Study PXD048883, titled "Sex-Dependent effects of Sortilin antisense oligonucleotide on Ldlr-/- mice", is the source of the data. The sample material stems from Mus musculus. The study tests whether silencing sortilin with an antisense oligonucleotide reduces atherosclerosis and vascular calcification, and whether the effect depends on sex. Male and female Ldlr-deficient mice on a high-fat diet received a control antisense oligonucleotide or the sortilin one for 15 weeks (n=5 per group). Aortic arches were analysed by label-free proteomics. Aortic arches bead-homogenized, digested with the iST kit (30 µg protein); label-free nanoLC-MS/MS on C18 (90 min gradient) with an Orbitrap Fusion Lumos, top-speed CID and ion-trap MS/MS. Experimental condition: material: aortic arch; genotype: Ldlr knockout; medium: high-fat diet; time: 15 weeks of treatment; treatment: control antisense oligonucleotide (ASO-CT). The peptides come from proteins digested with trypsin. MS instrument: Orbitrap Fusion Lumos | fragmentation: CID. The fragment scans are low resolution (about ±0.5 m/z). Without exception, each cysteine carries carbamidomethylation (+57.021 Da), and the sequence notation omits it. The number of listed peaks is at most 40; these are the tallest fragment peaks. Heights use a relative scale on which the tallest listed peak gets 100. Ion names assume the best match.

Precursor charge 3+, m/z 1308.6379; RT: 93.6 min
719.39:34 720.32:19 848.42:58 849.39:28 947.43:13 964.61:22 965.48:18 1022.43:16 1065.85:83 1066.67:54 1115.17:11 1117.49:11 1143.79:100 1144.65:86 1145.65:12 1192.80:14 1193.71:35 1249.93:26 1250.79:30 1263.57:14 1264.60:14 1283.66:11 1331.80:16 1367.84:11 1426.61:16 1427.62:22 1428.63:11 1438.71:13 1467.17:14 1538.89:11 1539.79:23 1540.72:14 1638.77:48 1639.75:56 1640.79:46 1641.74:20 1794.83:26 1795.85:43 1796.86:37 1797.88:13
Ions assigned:
y6 719.39
y6 M+1 720.32
y7 848.42
y7 M+1 849.39
y8 947.43
y18++ 964.61
y19++ 1022.43
y20++ 1065.85
y21++ 1115.17
y10 1117.49
y22++ 1143.79
y24++ 1249.93
b13 1263.57
b14 1426.61
y28++ 1467.17
b31++ 1538.89
b15 1539.79
b15 M+1 1540.72
b16 1638.77
b16 M+1 1639.75
b18 1794.83
Proposed peptide: ALCGFTEAAAQ[Deamidated]AAYLVGVSDPNSQAGQQGLVEPTQFAR
ID confidence: leaning, 75%